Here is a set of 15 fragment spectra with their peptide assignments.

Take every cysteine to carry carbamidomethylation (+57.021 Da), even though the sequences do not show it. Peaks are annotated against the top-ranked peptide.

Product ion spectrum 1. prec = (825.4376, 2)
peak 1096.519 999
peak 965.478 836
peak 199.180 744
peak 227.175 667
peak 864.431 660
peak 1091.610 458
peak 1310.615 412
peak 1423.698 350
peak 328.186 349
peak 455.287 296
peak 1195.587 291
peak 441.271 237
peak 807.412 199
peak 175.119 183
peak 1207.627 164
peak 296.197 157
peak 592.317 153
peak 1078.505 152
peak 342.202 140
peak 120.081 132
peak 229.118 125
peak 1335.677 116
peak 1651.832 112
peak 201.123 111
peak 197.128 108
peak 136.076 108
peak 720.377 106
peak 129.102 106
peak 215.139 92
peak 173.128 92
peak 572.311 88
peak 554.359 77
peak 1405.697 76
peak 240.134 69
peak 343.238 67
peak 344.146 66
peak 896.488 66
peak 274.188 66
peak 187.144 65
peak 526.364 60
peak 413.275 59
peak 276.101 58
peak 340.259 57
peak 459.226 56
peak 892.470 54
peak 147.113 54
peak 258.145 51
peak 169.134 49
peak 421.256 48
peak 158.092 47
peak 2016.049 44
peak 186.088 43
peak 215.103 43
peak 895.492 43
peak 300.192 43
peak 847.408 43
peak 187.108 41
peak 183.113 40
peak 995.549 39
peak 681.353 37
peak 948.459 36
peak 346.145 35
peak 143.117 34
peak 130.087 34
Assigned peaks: y(1) = 175.119; y(2) = 274.188; y(3) = 421.256; y(5) = 592.317; y(6) = 720.377; y(7) = 807.412; y(8) = 864.431; y(9) = 965.478; y(10) = 1096.519; y(11) = 1195.587; y(12) = 1310.615; y(13) = 1423.698; b(2) = 227.175; b(3) = 340.259; b(4) = 455.287; b(5) = 554.359; y(1)-NH3 = 158.092; y(8)-NH3 = 847.408; y(9)-NH3 = 948.459; y(10)-H2O = 1078.505; y(13)-H2O = 1405.697; a(2) = 199.180; int. QG = 186.088; int. DV-CO = 187.108; int. LD-CO = 201.123; int. DV = 215.103; int. LD = 229.118; int. LDV = 328.186; int. ILD = 342.202; int. DVM = 346.145; int. ILDV = 441.271; int. LDVM = 459.226; immonium F = 120.081
Candidates, best first:
  LILDVMTGSQGNFVR (prob. 0.99)
Modified residues: none

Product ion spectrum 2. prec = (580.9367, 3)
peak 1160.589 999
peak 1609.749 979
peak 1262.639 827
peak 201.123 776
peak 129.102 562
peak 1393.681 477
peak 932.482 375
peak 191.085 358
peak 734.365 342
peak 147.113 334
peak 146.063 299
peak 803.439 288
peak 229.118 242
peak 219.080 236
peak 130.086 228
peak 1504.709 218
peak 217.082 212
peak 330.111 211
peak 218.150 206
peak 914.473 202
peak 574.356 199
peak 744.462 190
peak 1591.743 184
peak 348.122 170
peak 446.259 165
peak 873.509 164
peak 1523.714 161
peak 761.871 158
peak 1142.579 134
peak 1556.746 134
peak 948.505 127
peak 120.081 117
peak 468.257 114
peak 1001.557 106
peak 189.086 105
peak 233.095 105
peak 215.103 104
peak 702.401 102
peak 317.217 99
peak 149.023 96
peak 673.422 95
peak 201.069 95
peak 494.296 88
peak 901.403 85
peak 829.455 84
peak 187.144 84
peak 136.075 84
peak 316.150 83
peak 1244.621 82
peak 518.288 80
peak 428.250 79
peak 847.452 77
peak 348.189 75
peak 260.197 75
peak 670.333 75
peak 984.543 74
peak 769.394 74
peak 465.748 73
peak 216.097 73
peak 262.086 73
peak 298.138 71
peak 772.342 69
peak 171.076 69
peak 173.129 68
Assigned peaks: y(1) = 147.113; y(2) = 218.150; y(3) = 317.217; y(4) = 446.259; y(5) = 574.356; y(6) = 673.422; y(7) = 744.462; y(8) = 873.509; y(9) = 1001.557; y(11) = 1262.639; y(12) = 1393.681; y(13) 2+ = 761.871; y(14) = 1609.749; b(2) = 219.080; b(3) = 348.122; y(1)-H2O = 129.102; y(1)-NH3 = 130.086; y(2)-NH3 = 201.123; y(4)-H2O = 428.250; y(9)-NH3 = 984.543; y(11)-H2O = 1244.621; y(13)-H2O = 1504.709; y(14)-H2O = 1591.743; b(2)-H2O = 201.069; b(3)-H2O = 330.111; a(2) = 191.085; int. SE-CO = 189.086; int. SE = 217.082; int. EV = 229.118; int. MT = 233.095; int. TC = 262.086
Candidates, best first:
  MSEMTCQEAVKEVAK (prob. 0.99)
Modified residues: only the fixed ones

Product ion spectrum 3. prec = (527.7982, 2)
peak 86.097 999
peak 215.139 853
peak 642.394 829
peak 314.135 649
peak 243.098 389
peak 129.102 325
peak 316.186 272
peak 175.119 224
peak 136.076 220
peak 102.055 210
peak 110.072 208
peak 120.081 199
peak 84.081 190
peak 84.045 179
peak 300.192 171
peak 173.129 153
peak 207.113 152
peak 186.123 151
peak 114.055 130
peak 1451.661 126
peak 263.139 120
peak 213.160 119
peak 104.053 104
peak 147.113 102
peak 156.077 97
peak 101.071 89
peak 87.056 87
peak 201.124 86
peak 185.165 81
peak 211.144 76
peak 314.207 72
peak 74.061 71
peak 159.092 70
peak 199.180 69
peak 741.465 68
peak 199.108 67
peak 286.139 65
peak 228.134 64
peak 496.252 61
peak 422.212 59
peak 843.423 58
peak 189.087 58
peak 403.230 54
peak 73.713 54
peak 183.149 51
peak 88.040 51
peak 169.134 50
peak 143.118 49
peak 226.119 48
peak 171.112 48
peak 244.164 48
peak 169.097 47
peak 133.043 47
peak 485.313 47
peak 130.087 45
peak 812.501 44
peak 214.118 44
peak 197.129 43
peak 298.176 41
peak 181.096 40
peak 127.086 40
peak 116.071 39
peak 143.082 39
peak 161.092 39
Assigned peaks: y(1) = 175.119; y(5) = 642.394; y(6) = 741.465; y(7) = 812.501; b(1) = 114.055; b(2) = 243.098; b(3) = 314.135; a(3) = 286.139; immonium E-H2O = 84.045; immonium K-NH3 = 84.081; immonium L/I = 86.097; immonium E = 102.055
Candidates, best first:
  [Acetyl]-AEAVPELKR (prob. 0.99)
Modified residues: acetylation on the N-terminus

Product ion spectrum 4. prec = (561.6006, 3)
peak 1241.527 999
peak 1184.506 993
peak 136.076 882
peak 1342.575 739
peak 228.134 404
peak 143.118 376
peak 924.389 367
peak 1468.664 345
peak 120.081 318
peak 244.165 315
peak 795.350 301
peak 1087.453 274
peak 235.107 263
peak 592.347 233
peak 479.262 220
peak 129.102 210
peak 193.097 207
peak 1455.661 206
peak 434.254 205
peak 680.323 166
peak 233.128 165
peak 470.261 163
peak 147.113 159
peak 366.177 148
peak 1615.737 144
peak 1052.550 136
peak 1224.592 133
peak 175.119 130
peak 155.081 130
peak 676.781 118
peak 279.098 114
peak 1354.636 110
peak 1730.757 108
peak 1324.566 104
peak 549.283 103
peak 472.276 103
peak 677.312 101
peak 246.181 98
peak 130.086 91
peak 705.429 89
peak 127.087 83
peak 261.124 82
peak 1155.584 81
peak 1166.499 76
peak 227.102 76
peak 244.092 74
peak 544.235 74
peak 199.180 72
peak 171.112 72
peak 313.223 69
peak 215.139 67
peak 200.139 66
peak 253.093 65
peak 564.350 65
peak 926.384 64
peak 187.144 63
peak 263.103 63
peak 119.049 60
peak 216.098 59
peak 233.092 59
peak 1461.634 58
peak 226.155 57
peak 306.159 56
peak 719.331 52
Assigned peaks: y(1) = 175.119; y(2) = 306.159; y(3) = 434.254; y(4) = 549.283; y(5) = 680.323; y(6) = 795.350; y(7) = 924.389; y(8) = 1087.453; y(8) 2+ = 544.235; y(9) = 1184.506; y(10) = 1241.527; y(11) = 1342.575; y(12) = 1455.661; b(3) = 228.134; y(9)-H2O = 1166.499; y(11)-H2O = 1324.566; y(12)-H2O 2+ = 719.331; a(3) = 200.139; int. GP-CO = 127.087; int. GL-CO = 143.118; int. GP = 155.081; int. GL = 171.112; int. LT-CO = 187.144; int. LT = 215.139; int. PY-CO = 233.128; int. PY = 261.124; immonium Y = 136.076
Candidates, best first:
  GGLLTGPYEDMDKMR (prob. 0.99)
Modified residues: none

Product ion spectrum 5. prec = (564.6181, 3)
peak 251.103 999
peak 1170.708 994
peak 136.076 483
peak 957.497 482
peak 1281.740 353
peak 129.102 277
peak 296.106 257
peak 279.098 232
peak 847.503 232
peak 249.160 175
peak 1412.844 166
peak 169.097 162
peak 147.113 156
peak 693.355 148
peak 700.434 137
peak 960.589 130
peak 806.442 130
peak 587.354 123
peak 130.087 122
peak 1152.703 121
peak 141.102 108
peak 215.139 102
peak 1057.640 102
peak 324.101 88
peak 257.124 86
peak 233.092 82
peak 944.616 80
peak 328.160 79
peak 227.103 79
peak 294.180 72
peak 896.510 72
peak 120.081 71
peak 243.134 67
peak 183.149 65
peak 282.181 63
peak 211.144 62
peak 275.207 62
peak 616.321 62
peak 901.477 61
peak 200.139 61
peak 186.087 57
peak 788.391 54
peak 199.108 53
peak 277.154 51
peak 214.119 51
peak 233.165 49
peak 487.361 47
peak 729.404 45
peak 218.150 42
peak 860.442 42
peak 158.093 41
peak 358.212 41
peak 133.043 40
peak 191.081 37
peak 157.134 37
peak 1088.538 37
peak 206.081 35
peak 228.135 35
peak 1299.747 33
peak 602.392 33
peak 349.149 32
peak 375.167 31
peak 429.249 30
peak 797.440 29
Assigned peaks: y(1) = 147.113; y(5) = 616.321; y(6) = 729.404; y(7) = 860.442; y(8) = 957.497; y(9) = 1088.538; b(2) = 277.154; y(1)-H2O = 129.102; y(1)-NH3 = 130.087; a(2) = 249.160; int. AAA = 214.119; int. NAA = 257.124; int. NAAA = 328.160; int. YNA = 349.149; immonium F = 120.081; immonium Y = 136.076
Candidates, best first:
  IYNAAAMPMLGHFQK (prob. 0.98)
Modified residues: none

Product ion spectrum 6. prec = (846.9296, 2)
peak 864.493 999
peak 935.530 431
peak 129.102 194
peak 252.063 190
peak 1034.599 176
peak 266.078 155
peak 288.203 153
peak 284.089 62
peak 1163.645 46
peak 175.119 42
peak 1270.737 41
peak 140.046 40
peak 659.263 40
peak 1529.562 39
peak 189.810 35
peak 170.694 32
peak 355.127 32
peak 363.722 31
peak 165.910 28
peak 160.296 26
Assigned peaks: y(1) = 175.119; y(8) = 864.493; y(9) = 935.530; y(10) = 1034.599; y(11) = 1163.645; b(6) = 659.263
Candidates, best first:
  ASQENEVAPPPEVVAR (prob. 0.90)
Modified residues: none

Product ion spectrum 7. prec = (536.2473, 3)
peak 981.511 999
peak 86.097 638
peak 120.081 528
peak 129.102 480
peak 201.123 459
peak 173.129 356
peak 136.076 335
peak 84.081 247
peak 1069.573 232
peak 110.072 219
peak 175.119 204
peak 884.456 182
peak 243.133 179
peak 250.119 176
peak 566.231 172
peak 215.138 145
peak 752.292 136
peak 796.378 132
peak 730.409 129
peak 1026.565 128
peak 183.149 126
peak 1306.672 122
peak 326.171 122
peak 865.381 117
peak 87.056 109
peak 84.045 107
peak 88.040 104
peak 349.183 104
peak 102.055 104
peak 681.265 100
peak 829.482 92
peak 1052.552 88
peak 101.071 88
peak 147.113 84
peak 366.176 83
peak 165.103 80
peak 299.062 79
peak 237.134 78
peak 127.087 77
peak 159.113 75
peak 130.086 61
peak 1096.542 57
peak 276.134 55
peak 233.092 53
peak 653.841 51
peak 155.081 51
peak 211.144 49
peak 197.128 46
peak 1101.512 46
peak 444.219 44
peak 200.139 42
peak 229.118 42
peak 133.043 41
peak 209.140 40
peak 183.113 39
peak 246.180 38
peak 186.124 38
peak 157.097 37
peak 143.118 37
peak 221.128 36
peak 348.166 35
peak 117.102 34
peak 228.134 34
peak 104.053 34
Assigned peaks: y(1) = 175.119; y(3) = 349.183; y(5) = 566.231; y(6) = 681.265; y(7) = 752.292; y(8) = 865.381; y(10) = 1101.512; a(1) = 87.056; a(2) = 250.119; int. EVH-H2O = 348.166; int. EVH = 366.176; immonium E-H2O = 84.045; immonium L/I = 86.097; immonium D = 88.040; immonium E = 102.055; immonium H = 110.072; immonium C(cam) = 133.043; immonium Y = 136.076
Candidates, best first:
  NYEVHVLADGCSSR (prob. 0.99)
Modified residues: only the fixed ones

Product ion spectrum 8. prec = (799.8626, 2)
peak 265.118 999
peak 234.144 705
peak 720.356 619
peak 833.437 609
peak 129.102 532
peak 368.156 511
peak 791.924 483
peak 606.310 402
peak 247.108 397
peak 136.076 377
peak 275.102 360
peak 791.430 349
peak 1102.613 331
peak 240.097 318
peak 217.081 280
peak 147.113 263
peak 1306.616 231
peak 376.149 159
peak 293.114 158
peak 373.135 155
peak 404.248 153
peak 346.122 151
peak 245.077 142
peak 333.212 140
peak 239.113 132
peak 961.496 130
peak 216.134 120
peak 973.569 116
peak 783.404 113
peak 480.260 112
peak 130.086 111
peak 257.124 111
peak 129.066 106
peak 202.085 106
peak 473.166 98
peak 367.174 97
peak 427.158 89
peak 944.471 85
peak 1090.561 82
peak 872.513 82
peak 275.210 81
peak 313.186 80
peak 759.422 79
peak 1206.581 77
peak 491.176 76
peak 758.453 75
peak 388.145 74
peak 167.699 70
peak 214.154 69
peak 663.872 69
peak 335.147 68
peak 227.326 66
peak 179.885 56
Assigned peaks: y(1) = 147.113; y(2) = 234.144; y(3) = 333.212; y(4) = 404.248; y(6) = 606.310; y(7) = 720.356; y(8) = 833.437; y(9) = 961.496; y(12) = 1306.616; b(2) = 293.114; y(1)-H2O = 129.102; y(1)-NH3 = 130.086; y(2)-H2O = 216.134; y(9)-NH3 = 944.471; b(2)-H2O = 275.102; b(3)-H2O = 376.149; b(4)-H2O = 491.176; a(2) = 265.118; int. TD = 217.081; int. DE = 245.077; int. TDE = 346.122; int. DEQ = 373.135; int. NSDA = 388.145; immonium Y = 136.076
Candidates, best first:
  EYTDEQLNSDAVSK (prob. 0.99)
Modified residues: none

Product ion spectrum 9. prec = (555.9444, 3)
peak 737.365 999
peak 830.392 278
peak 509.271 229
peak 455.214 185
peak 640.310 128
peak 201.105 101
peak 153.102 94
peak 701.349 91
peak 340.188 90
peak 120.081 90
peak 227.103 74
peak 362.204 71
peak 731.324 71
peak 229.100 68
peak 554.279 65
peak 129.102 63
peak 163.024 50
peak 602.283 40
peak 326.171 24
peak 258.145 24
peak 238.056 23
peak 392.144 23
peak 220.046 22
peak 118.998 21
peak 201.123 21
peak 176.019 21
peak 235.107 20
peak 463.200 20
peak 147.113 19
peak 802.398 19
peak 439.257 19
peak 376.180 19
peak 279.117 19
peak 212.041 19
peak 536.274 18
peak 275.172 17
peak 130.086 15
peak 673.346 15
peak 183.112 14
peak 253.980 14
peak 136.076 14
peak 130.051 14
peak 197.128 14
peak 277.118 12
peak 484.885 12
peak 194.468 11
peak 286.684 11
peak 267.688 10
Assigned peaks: y(1) = 147.113; y(2) = 275.172; y(3) = 362.204; y(4) = 509.271; y(5) = 640.310; y(6) = 737.365; b(2) = 197.128; b(3) = 326.171; b(4) = 439.257; b(5) = 554.279; b(6) = 701.349; b(7) = 830.392; y(1)-H2O = 129.102; y(1)-NH3 = 130.086; y(2)-NH3 = 258.145; b(5)-H2O = 536.274; a(7) = 802.398; int. PM-CO = 201.105; int. PE = 227.103; int. PM = 229.100; int. FS = 235.107; int. FE = 277.118; int. MF = 279.117; int. PEL = 340.188; int. DFE = 392.144; int. PELD = 455.214; int. PMFS = 463.200; int. PELDF = 602.283; int. PELDFE = 731.324; immonium F = 120.081
Candidates, best first:
  VPELDFEVPMFSQK (prob. 0.99)
Modified residues: none

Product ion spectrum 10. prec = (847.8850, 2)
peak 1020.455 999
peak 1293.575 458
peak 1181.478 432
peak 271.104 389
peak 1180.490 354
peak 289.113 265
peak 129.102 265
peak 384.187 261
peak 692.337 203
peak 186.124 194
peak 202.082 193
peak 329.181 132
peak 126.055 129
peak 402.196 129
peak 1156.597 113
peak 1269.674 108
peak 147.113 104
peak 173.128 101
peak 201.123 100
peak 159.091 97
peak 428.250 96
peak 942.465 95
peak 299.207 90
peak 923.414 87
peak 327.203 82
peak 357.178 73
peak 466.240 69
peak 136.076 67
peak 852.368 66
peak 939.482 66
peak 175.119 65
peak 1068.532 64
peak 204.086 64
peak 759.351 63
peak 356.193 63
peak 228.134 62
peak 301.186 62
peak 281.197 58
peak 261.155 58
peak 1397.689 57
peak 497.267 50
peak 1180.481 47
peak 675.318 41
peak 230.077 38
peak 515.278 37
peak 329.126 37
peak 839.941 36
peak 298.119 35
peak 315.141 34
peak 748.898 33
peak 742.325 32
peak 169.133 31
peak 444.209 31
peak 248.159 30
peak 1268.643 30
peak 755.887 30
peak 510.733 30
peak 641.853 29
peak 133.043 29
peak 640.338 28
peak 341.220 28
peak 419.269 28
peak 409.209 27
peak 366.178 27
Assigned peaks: y(1) = 175.119; y(4) = 466.240; y(6) = 692.337; y(7) = 852.368; y(8) = 923.414; y(9) = 1020.455; y(9) 2+ = 510.733; y(10) = 1180.490; y(11) = 1293.575; b(2) = 202.082; b(3) = 289.113; b(4) = 402.196; b(5) = 515.278; b(6) = 675.318; b(3)-H2O = 271.104; b(4)-H2O = 384.187; b(5)-H2O = 497.267; int. SI-CO = 173.128; int. SI = 201.123; int. CPA = 329.126; int. NSII = 428.250; immonium C(cam) = 133.043; immonium Y = 136.076
Candidates, best first:
  SNSIICPACPEGYAR (prob. 0.99)
Modified residues: only the fixed ones

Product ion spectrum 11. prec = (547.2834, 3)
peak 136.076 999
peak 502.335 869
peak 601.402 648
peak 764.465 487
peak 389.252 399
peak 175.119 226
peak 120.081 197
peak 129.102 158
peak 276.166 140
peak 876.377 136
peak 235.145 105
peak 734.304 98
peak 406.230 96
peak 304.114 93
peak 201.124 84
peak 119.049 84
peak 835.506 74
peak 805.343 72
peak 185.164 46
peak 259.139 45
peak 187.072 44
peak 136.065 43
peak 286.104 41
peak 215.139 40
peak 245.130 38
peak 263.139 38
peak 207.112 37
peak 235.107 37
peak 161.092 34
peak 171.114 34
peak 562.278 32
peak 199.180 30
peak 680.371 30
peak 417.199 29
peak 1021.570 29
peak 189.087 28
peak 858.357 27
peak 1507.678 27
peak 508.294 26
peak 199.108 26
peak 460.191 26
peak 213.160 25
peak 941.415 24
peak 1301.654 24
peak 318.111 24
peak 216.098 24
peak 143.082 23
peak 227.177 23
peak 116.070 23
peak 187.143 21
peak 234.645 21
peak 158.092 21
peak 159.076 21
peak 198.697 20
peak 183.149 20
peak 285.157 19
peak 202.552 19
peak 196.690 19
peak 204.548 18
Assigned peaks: y(1) = 175.119; y(2) = 276.166; y(3) = 389.252; y(4) = 502.335; y(5) = 601.402; y(6) = 764.465; y(7) = 835.506; y(9) = 1021.570; b(2) = 189.087; b(3) = 304.114; b(4) = 417.199; b(7) = 734.304; b(8) = 805.343; b(9) = 876.377; y(1)-NH3 = 158.092; y(2)-NH3 = 259.139; b(3)-H2O = 286.104; a(2) = 161.092; int. AA = 143.082; int. AD-CO = 159.076; int. VI-CO = 185.164; int. AD = 187.072; int. LT-CO = 187.143; int. IL-CO = 199.180; int. AY-CO = 207.112; int. VI = 213.160; int. LT = 215.139; int. IL = 227.177; int. AY = 235.107; int. YV-CO = 235.145; int. IM = 245.130; int. YV = 263.139; int. MAD = 318.111; immonium Y = 136.076
Candidates, best first:
  TSDIMADAAYVILTR (prob. 0.99)
Modified residues: none

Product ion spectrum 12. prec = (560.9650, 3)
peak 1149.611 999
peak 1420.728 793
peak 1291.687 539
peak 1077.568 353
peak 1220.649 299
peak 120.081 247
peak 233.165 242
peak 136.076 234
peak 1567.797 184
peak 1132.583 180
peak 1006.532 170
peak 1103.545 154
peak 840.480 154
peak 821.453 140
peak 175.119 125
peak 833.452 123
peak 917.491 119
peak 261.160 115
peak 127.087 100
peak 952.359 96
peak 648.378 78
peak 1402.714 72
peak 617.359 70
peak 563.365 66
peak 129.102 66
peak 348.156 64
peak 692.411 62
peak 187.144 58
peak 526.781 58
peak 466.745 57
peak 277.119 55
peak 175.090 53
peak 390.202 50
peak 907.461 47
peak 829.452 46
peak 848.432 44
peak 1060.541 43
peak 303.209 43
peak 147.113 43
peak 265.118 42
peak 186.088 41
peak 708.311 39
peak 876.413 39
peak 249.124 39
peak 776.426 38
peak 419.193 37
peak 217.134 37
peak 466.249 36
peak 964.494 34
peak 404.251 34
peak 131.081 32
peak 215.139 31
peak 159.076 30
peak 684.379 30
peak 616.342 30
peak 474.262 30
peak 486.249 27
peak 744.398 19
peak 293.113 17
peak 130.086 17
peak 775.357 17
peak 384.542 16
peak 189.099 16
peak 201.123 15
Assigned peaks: y(1) = 175.119; y(7) = 684.379; y(8) = 840.480; y(10) 2+ = 526.781; y(11) = 1149.611; y(12) = 1220.649; y(13) = 1291.687; y(14) = 1420.728; y(15) = 1567.797; b(2) = 261.160; b(3) = 390.202; y(11)-NH3 = 1132.583; y(14)-H2O = 1402.714; a(2) = 233.165; int. FE-CO = 249.124; int. FE = 277.119; int. FEA = 348.156; int. FEAA = 419.193; immonium F = 120.081
Candidates, best first:
  IFEAAPPDRPNGAIGR (prob. 0.99)
Modified residues: none

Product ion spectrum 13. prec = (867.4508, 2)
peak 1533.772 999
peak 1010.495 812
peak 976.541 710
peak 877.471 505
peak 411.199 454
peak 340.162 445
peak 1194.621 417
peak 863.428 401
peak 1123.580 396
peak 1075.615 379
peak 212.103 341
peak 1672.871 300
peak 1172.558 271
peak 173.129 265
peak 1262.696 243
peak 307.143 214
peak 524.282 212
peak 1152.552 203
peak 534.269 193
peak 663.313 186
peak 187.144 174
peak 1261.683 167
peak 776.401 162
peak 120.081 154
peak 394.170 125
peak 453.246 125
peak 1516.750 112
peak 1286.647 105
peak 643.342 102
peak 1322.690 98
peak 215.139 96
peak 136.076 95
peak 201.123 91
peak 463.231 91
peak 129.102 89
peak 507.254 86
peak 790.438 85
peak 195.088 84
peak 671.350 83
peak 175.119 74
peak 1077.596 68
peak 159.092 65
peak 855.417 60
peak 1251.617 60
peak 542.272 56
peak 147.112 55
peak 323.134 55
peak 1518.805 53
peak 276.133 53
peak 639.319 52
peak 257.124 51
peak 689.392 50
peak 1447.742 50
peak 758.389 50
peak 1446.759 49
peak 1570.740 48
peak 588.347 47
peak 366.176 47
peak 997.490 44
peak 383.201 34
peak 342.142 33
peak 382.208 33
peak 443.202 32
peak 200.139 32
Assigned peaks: y(1) = 147.112; y(2) = 307.143; y(4) = 463.231; y(5) = 534.269; y(6) = 663.313; y(7) = 776.401; y(8) = 863.428; y(9) = 1010.495; y(10) = 1123.580; y(11) = 1194.621; y(14) = 1533.772; b(2) = 201.123; y(1)-H2O = 129.102; y(7)-H2O = 758.389; y(14)-NH3 = 1516.750; b(15)-NH3 = 1570.740; a(2) = 173.129; int. PN = 212.103; int. PNQ = 340.162; int. PNQA = 411.199; int. PNQAI = 524.282; int. PNQAIF = 671.350; immonium F = 120.081
Candidates, best first:
  TVPNQAIFSIEAGVCK (prob. 0.99)
Modified residues: only the fixed ones

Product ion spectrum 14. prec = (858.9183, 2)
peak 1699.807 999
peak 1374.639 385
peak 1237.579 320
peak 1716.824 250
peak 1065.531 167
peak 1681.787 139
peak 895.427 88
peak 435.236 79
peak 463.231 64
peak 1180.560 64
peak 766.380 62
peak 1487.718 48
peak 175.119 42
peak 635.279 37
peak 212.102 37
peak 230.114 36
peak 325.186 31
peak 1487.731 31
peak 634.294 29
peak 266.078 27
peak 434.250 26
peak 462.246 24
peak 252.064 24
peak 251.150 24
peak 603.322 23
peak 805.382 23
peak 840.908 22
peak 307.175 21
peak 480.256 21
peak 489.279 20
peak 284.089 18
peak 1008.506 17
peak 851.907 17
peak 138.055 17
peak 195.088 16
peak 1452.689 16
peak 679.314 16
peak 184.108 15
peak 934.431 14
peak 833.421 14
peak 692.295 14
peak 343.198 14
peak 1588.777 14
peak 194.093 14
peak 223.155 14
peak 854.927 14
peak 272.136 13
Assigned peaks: y(1) = 175.119; y(4) = 489.279; y(5) = 603.322; y(6) = 766.380; y(7) = 895.427; y(8) = 1008.506; y(9) = 1065.531; y(10) = 1180.560; y(11) = 1237.579; y(12) = 1374.639; y(13) = 1487.718; y(14) = 1588.777; b(2) = 230.114; b(3) = 343.198; b(4) = 480.256; y(2)-NH3 = 272.136; y(12)-NH3 2+ = 679.314; b(2)-H2O = 212.102; b(3)-H2O = 325.186; b(4)-H2O = 462.246; b(4)-NH3 = 463.231; b(6)-H2O = 634.294; b(6)-NH3 = 635.279; b(7)-NH3 = 692.295; b(8)-NH3 = 805.382; b(9)-NH3 = 934.431; prec = 1716.824; int. HG = 195.088; int. LH-CO = 223.155; int. LH = 251.150
Candidates, best first:
  QTLHGDGIEYNSLNR (prob. 0.99)
Modified residues: none

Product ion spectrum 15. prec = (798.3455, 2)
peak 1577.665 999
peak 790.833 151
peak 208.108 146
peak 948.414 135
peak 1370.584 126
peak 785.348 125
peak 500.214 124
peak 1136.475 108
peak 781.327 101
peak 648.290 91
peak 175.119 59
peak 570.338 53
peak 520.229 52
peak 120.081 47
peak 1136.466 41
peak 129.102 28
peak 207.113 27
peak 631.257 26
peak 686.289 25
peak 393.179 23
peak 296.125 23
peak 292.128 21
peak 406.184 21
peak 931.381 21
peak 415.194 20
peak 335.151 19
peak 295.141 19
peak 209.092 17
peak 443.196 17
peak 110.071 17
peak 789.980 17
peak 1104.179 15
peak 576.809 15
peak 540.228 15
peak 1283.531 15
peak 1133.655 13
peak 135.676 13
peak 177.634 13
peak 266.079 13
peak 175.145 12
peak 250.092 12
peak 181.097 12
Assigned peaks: y(1) = 175.119; y(2) = 335.151; y(3) = 406.184; y(4) = 520.229; y(6) = 785.348; y(6) 2+ = 393.179; y(8) 2+ = 540.228; y(9) = 1136.475; y(10) = 1283.531; y(11) = 1370.584; b(6) = 648.290; b(8) = 948.414; b(2)-H2O = 208.108; b(2)-NH3 = 209.092; b(3)-H2O = 295.141; b(3)-NH3 = 296.125; b(4)-NH3 = 443.196; b(5)-NH3 = 500.214; b(6)-NH3 = 631.257; b(8)-NH3 = 931.381; int. SFG = 292.128; immonium H = 110.071; immonium F = 120.081
Candidates, best first:
  QPSFGMYHQNACR (prob. 0.99)
Modified residues: only the fixed ones

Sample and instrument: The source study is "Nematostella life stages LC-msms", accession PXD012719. Species of origin: Nematostella vectensis. The sample was digested using trypsin. Instrument used: Q Exactive. Where isotope peaks gave a fragment's charge, it was converted to its singly charged m/z.